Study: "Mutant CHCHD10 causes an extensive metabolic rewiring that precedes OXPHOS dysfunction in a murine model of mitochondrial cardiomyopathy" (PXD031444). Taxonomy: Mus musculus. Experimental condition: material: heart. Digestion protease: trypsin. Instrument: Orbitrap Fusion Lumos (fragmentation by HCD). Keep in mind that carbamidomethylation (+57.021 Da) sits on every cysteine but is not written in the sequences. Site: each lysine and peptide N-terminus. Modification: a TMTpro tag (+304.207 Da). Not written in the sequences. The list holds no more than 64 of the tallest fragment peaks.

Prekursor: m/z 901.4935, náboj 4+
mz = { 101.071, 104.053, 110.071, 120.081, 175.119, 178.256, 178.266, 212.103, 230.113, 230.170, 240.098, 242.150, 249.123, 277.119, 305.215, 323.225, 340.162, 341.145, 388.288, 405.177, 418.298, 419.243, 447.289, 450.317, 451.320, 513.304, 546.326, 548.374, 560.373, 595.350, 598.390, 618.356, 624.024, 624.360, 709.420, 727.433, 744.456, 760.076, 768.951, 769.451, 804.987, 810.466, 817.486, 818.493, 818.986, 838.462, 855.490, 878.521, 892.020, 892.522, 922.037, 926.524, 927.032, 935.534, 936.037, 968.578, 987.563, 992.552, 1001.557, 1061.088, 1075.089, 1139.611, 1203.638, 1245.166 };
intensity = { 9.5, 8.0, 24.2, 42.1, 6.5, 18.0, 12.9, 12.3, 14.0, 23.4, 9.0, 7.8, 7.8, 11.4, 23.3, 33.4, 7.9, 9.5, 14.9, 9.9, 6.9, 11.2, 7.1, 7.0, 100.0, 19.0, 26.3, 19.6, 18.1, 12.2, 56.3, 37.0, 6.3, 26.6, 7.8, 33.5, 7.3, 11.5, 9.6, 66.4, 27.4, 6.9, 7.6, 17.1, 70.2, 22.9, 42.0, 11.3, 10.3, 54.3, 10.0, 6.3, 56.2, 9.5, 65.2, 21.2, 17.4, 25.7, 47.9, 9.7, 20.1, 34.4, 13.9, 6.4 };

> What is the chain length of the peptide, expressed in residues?
Residue count: 23.

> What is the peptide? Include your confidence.
1) KRIEGGSSNVFSMFEQTQIQEFK - near certain

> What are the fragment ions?
451.32 (y1) | 818.99 (b10^2) | 769.45 (b9^2) | 936.04 (b12^2) | 598.39 (y2) | 927.03 (b12-18^2) | 892.52 (b11^2) | 1001.56 (b13^2) | 120.08 (F immonium) | 855.49 (y4) | 1139.61 (b15^2) | 727.43 (y3) | 624.36 (b12^3) | 546.33 (b10^3) | 992.55 (b13-18^2) | 305.22 (tag ion) | 838.46 (y4-17) | 968.58 (y5) | 1075.09 (b14^2) | 513.30 (b9^3) | 230.11 (internal QT) | 1203.64 (b16^2) | 212.10 (internal QT-18) | 595.35 (b11^3) | 760.08 (b15^3) | 277.12 (internal FE) | 419.24 (y4-18^2) | 405.18 (internal FEQ) | 101.07 (Q immonium) | 104.05 (M immonium) | 709.42 (y3-18) | 249.12 (internal FE-28) | 242.15 (internal QI) | 810.47 (b10-17^2) | 1245.17 (b17-18^2)

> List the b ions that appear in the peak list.
b9, b10, b11, b12, b13, b14, b15 and b16.

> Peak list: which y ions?
y1, y2, y3, y4 and y5.